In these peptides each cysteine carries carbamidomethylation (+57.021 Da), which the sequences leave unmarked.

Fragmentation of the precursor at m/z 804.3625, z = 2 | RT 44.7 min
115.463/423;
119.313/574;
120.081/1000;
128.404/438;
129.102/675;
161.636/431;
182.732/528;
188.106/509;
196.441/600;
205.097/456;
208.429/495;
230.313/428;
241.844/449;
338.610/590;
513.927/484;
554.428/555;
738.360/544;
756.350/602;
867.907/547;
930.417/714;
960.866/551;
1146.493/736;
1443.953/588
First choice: FGGSLSESSSSSSGGFK
Confidence in the match: strong
Modified residues: none | Precursor mass error: -0.4 ppm | Share of listed intensity explained: 32% | Protein match: Nuclear pore complex protein Nup153 (ptdss1b, A0A671U210) | Protein positions: 955-971 | Protein's organism: Sparus aurata
Annotated peaks:
* 120.081 = F immonium
* 129.102 = y1-H2O
* 205.097 = b2
* 756.350 = y8
* 930.417 = y10
* 1146.493 = y12

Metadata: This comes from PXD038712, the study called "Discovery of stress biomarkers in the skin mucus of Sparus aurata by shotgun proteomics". Sample organism: Sparus aurata. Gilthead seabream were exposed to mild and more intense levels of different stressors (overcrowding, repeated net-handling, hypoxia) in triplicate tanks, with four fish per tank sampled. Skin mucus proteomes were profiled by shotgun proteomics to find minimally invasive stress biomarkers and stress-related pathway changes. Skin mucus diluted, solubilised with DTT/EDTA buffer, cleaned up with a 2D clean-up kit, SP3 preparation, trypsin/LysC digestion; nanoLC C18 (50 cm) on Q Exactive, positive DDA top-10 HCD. Protease for the digest: trypsin. The mass spectrometer used for acquisition was Q Exactive.